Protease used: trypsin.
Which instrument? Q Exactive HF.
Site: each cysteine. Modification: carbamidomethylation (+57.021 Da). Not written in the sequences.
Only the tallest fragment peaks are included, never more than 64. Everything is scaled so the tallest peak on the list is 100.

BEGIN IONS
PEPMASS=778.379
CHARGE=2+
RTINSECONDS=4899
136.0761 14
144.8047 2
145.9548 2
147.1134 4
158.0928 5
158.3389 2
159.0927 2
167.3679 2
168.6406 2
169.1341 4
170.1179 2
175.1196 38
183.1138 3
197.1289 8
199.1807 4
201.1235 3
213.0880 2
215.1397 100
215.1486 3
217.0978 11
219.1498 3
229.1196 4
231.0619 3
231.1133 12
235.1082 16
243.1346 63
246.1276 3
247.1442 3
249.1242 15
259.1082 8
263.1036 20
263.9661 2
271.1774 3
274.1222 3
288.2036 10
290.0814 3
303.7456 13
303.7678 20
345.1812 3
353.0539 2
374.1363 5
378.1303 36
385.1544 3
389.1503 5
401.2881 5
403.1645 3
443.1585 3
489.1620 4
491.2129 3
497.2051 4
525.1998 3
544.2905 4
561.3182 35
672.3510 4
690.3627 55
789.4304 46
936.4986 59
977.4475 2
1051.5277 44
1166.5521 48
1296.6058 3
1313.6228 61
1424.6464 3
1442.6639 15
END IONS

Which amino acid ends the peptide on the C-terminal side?
Residue: arginine (R).

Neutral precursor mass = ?
1554.743 Da; that is (m/z − 1.00728) times 2.

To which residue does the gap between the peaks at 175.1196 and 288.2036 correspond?
The spacing of 113.0840 matches leucine or isoleucine (L/I), whose residue mass is 113.0841.

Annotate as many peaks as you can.
175.1196 y1+ | 288.2036 y2+ | 401.2881 y3+ | 561.3182 y4+ | 690.3627 y5+ | 789.4304 y6+ | 936.4986 y7+ | 1051.5277 y8+ | 1166.5521 y9+ | 1313.6228 y10+ | 1442.6639 y11+ | 243.1346 b2+ | 158.0928 y1-NH3+ | 271.1774 y2-NH3+ | 544.2905 y4-NH3+ | 672.3510 y5-H2O+ | 1296.6058 y10-NH3+ | 1424.6464 y11-H2O+ | 215.1397 a2+ | 201.1235 int(VE-CO) | 219.1498 int(FV-CO) | 229.1196 int(VE) | 231.0619 int(DD) | 235.1082 int(FD-CO) | 246.1276 int(CL-CO) | 247.1442 int(FV) | 263.1036 int(FD) | 274.1222 int(CL) | 290.0814 int(EC) | 378.1303 int(FDD) | 385.1544 int(ECL-H2O) | 389.1503 int(VEC) | 403.1645 int(ECL) | 491.2129 int(DFVE) | 525.1998 int(FDDF)

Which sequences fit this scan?
IEFDDFVECLLR, 0.99

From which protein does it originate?
NADH dehydrogenase [ubiquinone] iron-sulfur protein 5 (A0A9L0T777), residues 165 to 176; it is shared, with other genes numbering 3.